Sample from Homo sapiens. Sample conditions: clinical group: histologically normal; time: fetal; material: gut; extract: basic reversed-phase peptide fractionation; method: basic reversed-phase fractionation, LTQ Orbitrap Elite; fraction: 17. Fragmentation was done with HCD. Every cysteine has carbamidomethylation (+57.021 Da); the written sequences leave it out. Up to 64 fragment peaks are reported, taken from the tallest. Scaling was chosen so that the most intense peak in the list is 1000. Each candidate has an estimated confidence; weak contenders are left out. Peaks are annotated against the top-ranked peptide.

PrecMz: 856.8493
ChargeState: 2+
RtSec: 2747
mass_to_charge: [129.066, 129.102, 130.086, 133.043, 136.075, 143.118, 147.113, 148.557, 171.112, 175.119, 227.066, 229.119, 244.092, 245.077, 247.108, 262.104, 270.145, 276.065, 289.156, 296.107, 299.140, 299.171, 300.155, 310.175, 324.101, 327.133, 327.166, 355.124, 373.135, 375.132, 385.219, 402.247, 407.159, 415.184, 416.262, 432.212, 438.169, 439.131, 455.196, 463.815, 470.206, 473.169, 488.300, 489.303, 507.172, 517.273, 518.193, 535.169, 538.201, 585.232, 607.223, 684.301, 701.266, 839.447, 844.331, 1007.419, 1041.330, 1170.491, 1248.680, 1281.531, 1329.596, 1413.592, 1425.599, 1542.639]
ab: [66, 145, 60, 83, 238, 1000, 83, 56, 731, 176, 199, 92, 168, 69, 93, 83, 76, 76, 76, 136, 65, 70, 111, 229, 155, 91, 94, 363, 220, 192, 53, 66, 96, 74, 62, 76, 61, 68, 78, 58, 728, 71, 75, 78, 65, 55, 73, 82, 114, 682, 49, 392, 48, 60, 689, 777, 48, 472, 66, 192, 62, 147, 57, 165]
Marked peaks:
y1-H2O+: 129.102
y1-NH3+: 130.086
C(cam) immonium: 133.043
Y immonium: 136.075
a2+: 143.118
y1+: 147.113
b2+: 171.112
internal ED-H2O: 227.066
internal VE: 229.119
internal DQ: 244.092
internal ED: 245.077
internal DC: 276.065
internal YC-CO: 296.107
internal YY-CO: 299.140
b3+: 300.155
y2+: 310.175
internal YC: 324.101
internal YY: 327.133
internal EDQ-H2O: 355.124
internal EDQ: 373.135
internal CVD: 375.132
internal DQY: 407.159
b4+: 415.184
internal DCY: 439.131
y3+: 470.206
y4+: 585.232
y5+: 684.301
y6+: 844.331
Likeliest peptide: AVEDQYYCVDCYK, 0.99
Molecular formula: C74H105N17O26S2; Calculated mass: 1711.6858 Da; Precursor mass error: -1.0 ppm; Explained intensity: 64%; Cleavages seen: 9 of 12; Protein match: Four and a half LIM domains protein 1 (FHL1, Q13642); Position in protein: 202-214; Organism: Homo sapiens; Order not shown by the fragments: A1-V2, Q5-Y7